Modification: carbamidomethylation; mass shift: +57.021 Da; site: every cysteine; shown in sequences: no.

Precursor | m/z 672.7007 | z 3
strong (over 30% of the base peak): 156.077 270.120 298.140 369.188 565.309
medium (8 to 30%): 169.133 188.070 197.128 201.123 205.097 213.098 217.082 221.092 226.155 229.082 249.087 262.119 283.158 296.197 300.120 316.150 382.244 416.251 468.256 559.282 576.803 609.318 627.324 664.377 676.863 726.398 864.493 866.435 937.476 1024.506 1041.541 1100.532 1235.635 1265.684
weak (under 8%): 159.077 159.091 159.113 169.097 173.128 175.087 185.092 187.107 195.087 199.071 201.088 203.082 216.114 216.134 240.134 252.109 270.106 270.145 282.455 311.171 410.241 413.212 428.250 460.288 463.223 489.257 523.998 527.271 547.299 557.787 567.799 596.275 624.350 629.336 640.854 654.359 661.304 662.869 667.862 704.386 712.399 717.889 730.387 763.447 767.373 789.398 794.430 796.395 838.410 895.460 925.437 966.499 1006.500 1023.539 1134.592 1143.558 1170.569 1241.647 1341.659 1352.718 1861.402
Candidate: VSELKGHDASKTVVPVVGGH
Posterior probability: 0.99
Intensity explained: 64%; Bond coverage: 17 of 19; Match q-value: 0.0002; Organism: Caenorhabditis elegans
Peak labels:
| m/z | ion |
|---|---|
| 565.309 | y6 |
| 270.120 | y3 |
| 369.188 | y4 |
| 156.077 | y1 |
| 298.140 | b3-H2O |
| 664.377 | y7 |
| 213.098 | y2 |
| 416.251 | int SKTV |
| 197.128 | int VP |
| 627.324 | b12++ |
| 316.150 | b3 |
| 201.123 | int TV |
| 866.435 | b8 |
| 296.197 | int VVP |
| 468.256 | y5 |
| 726.398 | b14++ |
| 283.158 | y6++ |
| 1024.506 | b10 |
| 169.133 | int VP-CO |
| 937.476 | b9 |
| 864.493 | y9 |
| 676.863 | b13++ |
| 1235.635 | b12-H2O |
| 217.082 | int SE |
| 1265.684 | y13 |
| 576.803 | b11++ |
| 173.128 | int TV-CO |
| 159.113 | a2 |
| 169.097 | b2-H2O |
| 794.430 | y16++ |
| 1352.718 | b13 |
| 1134.592 | b11-H2O |
| 195.087 | y2-H2O |
| 187.107 | b2 |
| 567.799 | b11-H2O++ |
| 667.862 | b13-H2O++ |
| 1006.500 | b10-H2O |
| 428.250 | int ELKG |
| 730.387 | y15++ |
| 410.241 | int PVVGG |
| 252.109 | y3-H2O |
| 216.134 | int SK |
| 159.077 | int AS |
| 717.889 | b14-NH3++ |
| 763.447 | y8 |
| 199.071 | int SE-H2O |

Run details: Organism: Caenorhabditis elegans. Sample conditions: strain: syp-4::ha(ie29); gfp::cosa-1(meIs8); genotype: HA-tagged SYP-4, GFP-tagged COSA-1; material: meiotic nuclei from germline; time: young adult (48 hours after L1); medium: peptone-enriched nematode growth medium with E. coli OP50; treatment: bait: anti-HA antibody (SYP-4::HA); extract: anti-HA immunoprecipitation, in-gel digestion. Proteolysis: chymotrypsin.